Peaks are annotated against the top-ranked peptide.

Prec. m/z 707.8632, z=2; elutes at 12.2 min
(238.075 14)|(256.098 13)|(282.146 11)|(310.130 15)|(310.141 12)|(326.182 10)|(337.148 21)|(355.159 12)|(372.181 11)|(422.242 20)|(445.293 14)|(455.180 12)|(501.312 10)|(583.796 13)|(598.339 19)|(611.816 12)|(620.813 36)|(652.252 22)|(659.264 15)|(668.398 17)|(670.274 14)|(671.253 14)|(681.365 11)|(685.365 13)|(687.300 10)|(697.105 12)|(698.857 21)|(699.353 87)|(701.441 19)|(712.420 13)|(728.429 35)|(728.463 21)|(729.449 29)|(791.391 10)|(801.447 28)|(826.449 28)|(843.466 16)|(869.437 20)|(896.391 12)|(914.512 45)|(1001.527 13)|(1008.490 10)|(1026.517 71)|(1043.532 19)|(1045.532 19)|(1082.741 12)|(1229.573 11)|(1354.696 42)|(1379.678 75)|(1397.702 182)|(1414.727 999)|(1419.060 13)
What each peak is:
y6	728.463
y7	843.466
y7++	422.242
y8	914.512
b3	372.181
b6	687.300
b11++	620.813
y5-NH3	598.339
y7-NH3	826.449
y9-NH3	1026.517
b2-NH3	256.098
b3-NH3	355.159
b6-NH3	670.274
b8-H2O	896.391
b11-H2O++	611.816
precursor-H2O++	698.857
precursor-NH3++	699.353
precursor	1414.727
Putative peptide: (cam)-QSVEADINGLRR
ID confidence: 35%
Neutral mass: 1413.712 Da

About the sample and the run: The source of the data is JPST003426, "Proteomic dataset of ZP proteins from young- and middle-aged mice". The sample under study is from Mus musculus. The study compares zona pellucida proteins isolated from metaphase II oocytes of young and middle-aged female mice to examine how reproductive aging changes the zona pellucida proteome. For digestion, trypsin was used.